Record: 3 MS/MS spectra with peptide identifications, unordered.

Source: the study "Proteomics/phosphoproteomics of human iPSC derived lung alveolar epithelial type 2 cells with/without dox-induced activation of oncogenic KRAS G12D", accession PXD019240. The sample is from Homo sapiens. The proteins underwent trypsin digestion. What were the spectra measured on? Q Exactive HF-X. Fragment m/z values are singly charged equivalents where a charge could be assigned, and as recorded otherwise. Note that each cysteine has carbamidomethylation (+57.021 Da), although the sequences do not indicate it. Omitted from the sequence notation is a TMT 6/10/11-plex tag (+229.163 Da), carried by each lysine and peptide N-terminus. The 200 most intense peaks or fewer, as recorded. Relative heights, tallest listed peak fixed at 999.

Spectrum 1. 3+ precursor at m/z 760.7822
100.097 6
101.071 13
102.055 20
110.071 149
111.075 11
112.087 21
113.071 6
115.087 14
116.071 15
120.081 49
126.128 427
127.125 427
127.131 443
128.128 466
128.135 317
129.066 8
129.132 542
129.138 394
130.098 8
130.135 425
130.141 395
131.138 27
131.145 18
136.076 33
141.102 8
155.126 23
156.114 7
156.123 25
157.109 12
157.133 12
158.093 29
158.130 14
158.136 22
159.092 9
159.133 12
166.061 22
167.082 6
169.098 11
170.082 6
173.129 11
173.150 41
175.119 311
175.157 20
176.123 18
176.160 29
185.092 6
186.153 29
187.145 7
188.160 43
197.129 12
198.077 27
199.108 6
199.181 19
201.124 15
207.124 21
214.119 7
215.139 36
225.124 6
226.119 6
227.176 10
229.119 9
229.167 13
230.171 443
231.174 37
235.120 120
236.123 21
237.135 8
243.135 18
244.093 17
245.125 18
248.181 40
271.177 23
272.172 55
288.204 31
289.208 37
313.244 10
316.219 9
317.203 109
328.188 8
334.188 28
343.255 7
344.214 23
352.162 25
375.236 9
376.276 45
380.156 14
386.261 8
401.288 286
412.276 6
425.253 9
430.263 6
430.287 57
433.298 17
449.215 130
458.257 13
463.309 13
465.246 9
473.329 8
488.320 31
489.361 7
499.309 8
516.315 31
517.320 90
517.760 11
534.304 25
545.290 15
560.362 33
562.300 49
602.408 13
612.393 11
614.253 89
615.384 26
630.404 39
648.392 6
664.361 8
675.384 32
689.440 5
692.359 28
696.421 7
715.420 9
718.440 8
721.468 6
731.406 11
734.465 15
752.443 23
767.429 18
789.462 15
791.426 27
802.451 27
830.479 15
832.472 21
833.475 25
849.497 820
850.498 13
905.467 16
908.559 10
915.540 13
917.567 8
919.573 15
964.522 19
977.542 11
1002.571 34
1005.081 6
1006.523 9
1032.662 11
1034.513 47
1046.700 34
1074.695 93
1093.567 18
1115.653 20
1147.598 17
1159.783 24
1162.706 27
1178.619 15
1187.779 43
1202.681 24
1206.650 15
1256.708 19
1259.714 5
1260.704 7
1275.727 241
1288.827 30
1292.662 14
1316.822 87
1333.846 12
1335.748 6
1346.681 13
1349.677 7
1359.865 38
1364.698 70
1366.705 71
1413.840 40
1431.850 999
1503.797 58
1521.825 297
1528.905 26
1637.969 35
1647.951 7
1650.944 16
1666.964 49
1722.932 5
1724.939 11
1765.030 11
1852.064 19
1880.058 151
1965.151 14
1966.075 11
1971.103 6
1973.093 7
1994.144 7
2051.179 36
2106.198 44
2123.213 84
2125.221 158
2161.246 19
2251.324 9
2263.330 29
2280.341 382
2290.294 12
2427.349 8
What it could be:
1) SLSLSKLEDPHVDIIR (99%)
Monoisotopic mass: 2279.3255 Da | Share of listed intensity explained: 75% | Backbone bonds with an ion: 14 of 15 | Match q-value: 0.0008 | Protein: Transmembrane protein 43 (TMEM43, Q9BTV4) | Residues whose order the peaks leave open: S5-K6
Fragment matches: imm E = 102.055 | imm H = 110.071 | imm H isotope = 111.075 | imm R-NH3 = 112.087 | reporter ion = 126.128 | reporter ion = 127.125 | reporter ion = 127.131 | reporter ion = 128.128 | reporter ion = 128.135 | reporter ion = 129.132 | reporter ion = 129.138 | reporter ion = 130.135 | reporter ion = 130.141 | reporter ion = 131.138 | reporter ion = 131.145 | y1-H2O = 157.109 | y1-NH3 = 158.093 | int(LS-CO) = 173.129 | y1 = 175.119 | y1 isotope = 176.123 | int(II-CO) = 199.181 | int(LS) = 201.124 | int(PH-CO) = 207.124 | int(LE-CO) = 215.139 | int(LE-H2O) = 225.124 | int(II) = 227.176 | int(DI) = 229.119 | intact tag = 230.171 | intact tag isotope = 231.174 | int(PH) = 235.120 | int(PH) isotope = 236.123 | int(HV) = 237.135 | int(LE) = 243.135 | y2-NH3 = 271.177 | y2 = 288.204 | a1 = 289.208 | b1 = 317.203 | int(VDI) = 328.188 | int(PHV) = 334.188 | int(HVD) = 352.162 | y3 = 401.288 | b2-H2O = 412.276 | y7^2+ = 425.253 | b2 = 430.287 | int(DPHV) = 449.215 | int(HVDI) = 465.246 | b3-H2O = 499.309 | y4 = 516.315 | b3 = 517.320 | int(PHVDI) = 562.300 | a4 = 602.408 | b4-H2O = 612.393 | y5 = 615.384 | b4 = 630.404 | int(PHVDII) = 675.384 | int(KLED) = 715.420 | y6 = 752.443 | y7-NH3 = 832.472 | y7 = 849.497 | y7 isotope = 850.498 | y8 = 964.522 | a6 = 1046.700 | b6 = 1074.695 | y9 = 1093.567 | a7 = 1159.783 | b7 = 1187.779 | y10 = 1206.650 | a8 = 1288.827 | b8 = 1316.822 | b9-H2O = 1413.840 | b9 = 1431.850 | b10 = 1528.905 | b11-H2O = 1647.951 | y12 = 1650.944 | b12 = 1765.030 | a13 = 1852.064 | b13 = 1880.058 | p = 2280.341

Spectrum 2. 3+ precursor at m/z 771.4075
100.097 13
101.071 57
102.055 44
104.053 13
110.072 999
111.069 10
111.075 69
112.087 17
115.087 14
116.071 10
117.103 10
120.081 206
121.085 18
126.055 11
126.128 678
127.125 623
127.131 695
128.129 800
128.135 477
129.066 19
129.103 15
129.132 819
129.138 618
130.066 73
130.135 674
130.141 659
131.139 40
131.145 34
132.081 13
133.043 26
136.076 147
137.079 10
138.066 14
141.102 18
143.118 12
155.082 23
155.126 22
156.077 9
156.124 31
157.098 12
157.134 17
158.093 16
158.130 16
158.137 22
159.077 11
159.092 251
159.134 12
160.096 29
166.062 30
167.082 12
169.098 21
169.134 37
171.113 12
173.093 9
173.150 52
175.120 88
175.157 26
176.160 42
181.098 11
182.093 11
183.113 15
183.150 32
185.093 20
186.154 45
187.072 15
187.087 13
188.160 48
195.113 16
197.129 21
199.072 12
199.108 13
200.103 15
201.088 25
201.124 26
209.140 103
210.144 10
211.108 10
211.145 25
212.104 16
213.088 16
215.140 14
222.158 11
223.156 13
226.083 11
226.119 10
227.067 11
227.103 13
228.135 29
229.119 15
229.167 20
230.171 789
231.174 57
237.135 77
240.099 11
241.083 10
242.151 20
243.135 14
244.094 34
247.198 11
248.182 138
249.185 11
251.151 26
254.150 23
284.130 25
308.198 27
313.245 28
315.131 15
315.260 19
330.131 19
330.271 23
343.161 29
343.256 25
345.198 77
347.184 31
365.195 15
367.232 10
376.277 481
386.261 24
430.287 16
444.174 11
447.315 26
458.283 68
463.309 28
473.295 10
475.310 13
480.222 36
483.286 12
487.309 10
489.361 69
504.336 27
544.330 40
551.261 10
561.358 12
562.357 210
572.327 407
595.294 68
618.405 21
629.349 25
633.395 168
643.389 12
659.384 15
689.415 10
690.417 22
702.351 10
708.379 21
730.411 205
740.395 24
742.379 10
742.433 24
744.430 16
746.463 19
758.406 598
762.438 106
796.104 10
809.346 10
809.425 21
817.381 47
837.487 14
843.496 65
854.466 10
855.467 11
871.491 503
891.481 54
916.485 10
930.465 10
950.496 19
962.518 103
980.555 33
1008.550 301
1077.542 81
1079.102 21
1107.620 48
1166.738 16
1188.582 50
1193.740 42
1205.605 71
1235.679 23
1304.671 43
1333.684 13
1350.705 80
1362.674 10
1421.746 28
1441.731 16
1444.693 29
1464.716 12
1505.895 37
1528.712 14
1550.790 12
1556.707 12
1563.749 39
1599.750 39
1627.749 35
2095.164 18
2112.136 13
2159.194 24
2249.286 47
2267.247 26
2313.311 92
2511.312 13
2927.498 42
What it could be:
1) DLNWIHVQDAEEAWK (99%)
Monoisotopic mass: 2311.2003 Da | Share of listed intensity explained: 80% | Backbone bonds with an ion: 14 of 14 | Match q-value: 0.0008 | Protein: Kinesin-like protein KIF20A (KIF20A, O95235) | Residues whose order the peaks leave open: none
Fragment matches: imm Q = 101.071 | imm E = 102.055 | imm H = 110.072 | imm H isotope = 111.075 | reporter ion = 126.128 | reporter ion = 127.125 | reporter ion = 127.131 | reporter ion = 128.129 | reporter ion = 128.135 | reporter ion = 129.132 | reporter ion = 129.138 | reporter ion = 130.135 | reporter ion = 130.141 | reporter ion = 131.139 | reporter ion = 131.145 | int(DA-CO) = 159.077 | imm W = 159.092 | imm W isotope = 160.096 | int(AE-CO) = 173.093 | int(DA) = 187.072 | int(AE) = 201.088 | int(HV-CO) = 209.140 | int(HV-CO) isotope = 210.144 | int(IH-CO) = 223.156 | int(LN) = 228.135 | intact tag = 230.171 | intact tag isotope = 231.174 | int(HV) = 237.135 | int(QD) = 244.094 | int(IH) = 251.151 | int(QDA) = 315.131 | int(AEE) = 330.131 | int(VQD) = 343.161 | b1 = 345.198 | int(HVQ) = 365.195 | y1 = 376.277 | a2 = 430.287 | int(QDAE) = 444.174 | b2 = 458.283 | int(HVQD) = 480.222 | a3 = 544.330 | y2 = 562.357 | b3 = 572.327 | y3 = 633.395 | a4 = 730.411 | b4-H2O = 740.395 | y4-H2O = 744.430 | b4 = 758.406 | y4 = 762.438 | a5 = 843.496 | b5-NH3 = 854.466 | b5 = 871.491 | y5 = 891.481 | y6 = 962.518 | a6 = 980.555 | b6 = 1008.550 | y7 = 1077.542 | b7 = 1107.620 | y8-NH3 = 1188.582 | y8 = 1205.605 | b8 = 1235.679 | y9 = 1304.671 | b9-NH3 = 1333.684 | b9 = 1350.705 | b10 = 1421.746 | y10 = 1441.731 | b11 = 1550.790

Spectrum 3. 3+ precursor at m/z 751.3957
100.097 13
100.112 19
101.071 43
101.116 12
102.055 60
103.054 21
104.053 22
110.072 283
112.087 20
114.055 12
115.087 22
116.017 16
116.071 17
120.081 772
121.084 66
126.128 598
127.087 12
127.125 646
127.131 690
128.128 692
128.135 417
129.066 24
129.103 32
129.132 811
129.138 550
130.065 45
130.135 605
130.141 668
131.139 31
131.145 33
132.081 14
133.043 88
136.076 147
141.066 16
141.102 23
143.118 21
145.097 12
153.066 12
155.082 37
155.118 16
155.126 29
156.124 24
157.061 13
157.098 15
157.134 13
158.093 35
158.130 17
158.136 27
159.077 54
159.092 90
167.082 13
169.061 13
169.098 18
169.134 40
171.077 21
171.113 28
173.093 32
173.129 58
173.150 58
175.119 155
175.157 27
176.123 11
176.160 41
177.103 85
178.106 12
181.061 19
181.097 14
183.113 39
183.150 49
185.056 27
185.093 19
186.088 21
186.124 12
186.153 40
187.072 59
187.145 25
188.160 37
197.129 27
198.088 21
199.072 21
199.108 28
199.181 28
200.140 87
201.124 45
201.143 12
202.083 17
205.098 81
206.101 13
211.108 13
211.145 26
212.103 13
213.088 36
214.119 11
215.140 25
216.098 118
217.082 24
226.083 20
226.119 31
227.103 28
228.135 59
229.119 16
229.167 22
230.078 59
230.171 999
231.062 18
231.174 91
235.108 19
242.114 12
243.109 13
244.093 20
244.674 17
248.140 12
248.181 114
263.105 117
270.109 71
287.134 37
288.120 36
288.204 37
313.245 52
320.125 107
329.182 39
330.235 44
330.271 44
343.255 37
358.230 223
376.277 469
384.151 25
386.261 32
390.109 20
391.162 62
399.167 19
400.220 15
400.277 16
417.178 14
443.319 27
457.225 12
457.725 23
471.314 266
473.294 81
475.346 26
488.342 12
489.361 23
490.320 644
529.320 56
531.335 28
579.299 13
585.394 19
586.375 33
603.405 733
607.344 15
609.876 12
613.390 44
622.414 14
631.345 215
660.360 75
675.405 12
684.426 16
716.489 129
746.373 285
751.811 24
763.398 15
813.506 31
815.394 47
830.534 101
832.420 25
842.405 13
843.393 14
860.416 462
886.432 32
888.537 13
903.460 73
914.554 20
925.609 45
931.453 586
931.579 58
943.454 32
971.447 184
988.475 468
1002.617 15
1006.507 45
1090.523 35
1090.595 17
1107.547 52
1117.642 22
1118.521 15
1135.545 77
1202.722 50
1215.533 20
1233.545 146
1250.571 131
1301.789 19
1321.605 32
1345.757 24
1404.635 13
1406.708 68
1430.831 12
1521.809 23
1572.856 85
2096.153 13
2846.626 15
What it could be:
1) QLCDNAGFDATNILNK (99%)
Monoisotopic mass: 2251.1673 Da | Share of listed intensity explained: 80% | Backbone bonds with an ion: 15 of 15 | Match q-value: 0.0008 | Protein: T-complex protein 1 subunit eta (CCT7, Q99832) | Residues whose order the peaks leave open: none
Fragment matches: imm Q = 101.071 | imm F = 120.081 | imm F isotope = 121.084 | reporter ion = 126.128 | reporter ion = 127.125 | reporter ion = 127.131 | reporter ion = 128.128 | reporter ion = 128.135 | int(AG) = 129.066 | reporter ion = 129.132 | reporter ion = 129.138 | reporter ion = 130.135 | reporter ion = 130.141 | reporter ion = 131.139 | reporter ion = 131.145 | imm C(cam) = 133.043 | int(AT-CO) = 145.097 | int(AT-H2O) = 155.082 | int(NA-CO) = 158.093 | int(DA-CO) = 159.077 | int(AT) = 173.093 | int(GF-CO) = 177.103 | int(GF-CO) isotope = 178.106 | int(NA) = 186.088 | int(DA) = 187.072 | int(TN-H2O) = 198.088 | int(NI-CO) = 200.140 | int(NI-CO) isotope = 201.143 | int(DN-CO) = 202.083 | int(GF) = 205.098 | int(GF) isotope = 206.101 | int(TN) = 216.098 | int(NI) = 228.135 | int(DN) = 230.078 | intact tag = 230.171 | intact tag isotope = 231.174 | int(FD-CO) = 235.108 | int(NAG) = 243.109 | int(FD) = 263.105 | int(DAT-H2O) = 270.109 | int(ATN) = 287.134 | int(DAT) = 288.120 | int(GFD) = 320.125 | int(TNI) = 329.182 | a1 = 330.235 | b1 = 358.230 | y1 = 376.277 | int(CDN) = 390.109 | int(AGFD) = 391.162 | int(ATNI) = 400.220 | a2 = 443.319 | b2 = 471.314 | y2-NH3 = 473.294 | y2 = 490.320 | y3-H2O = 585.394 | y3-NH3 = 586.375 | y3 = 603.405 | b3 = 631.345 | y4 = 716.489 | b4 = 746.373 | y5-NH3 = 813.506 | y5 = 830.534 | a5 = 832.420 | b5-H2O = 842.405 | b5-NH3 = 843.393 | b5 = 860.416 | a6 = 903.460 | y6-NH3 = 914.554 | b6 = 931.453 | y6 = 931.579 | b7-NH3 = 971.447 | b7 = 988.475 | y7 = 1002.617 | a8 = 1107.547 | y8 = 1117.642 | b8-NH3 = 1118.521 | b8 = 1135.545 | b9-NH3 = 1233.545 | b9 = 1250.571 | b10 = 1321.605 | b11-H2O = 1404.635